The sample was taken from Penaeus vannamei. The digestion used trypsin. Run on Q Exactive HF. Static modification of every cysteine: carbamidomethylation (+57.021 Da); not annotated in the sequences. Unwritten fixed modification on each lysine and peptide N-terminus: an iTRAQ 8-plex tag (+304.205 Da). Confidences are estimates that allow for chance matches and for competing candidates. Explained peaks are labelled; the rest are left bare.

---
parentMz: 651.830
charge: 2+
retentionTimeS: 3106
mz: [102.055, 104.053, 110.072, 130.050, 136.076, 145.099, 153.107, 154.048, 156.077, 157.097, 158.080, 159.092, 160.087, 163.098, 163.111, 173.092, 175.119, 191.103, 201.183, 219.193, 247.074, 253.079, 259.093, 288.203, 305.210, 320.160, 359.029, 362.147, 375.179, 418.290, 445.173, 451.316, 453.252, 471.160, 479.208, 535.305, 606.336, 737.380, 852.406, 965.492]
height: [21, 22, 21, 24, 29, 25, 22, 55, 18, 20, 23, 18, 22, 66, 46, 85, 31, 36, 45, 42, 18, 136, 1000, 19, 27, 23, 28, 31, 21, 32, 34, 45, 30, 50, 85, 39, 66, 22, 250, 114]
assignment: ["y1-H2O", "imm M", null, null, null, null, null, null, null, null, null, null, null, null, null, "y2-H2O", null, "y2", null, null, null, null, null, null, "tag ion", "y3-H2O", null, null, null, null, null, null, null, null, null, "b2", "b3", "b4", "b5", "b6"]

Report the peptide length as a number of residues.
9 amino acid residues.

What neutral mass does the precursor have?
The calculation (m/z − 1.00728) × 2 returns 1301.645 Da.

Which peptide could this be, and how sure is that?
TEAMDLFAT
Assignment confidence: 0.99

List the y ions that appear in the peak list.
y2.

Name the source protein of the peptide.
UDP-glucuronosyltransferase (C7M84_001312, A0A423TU37), residues 83 to 91 (other genes whose proteins hold it: 1).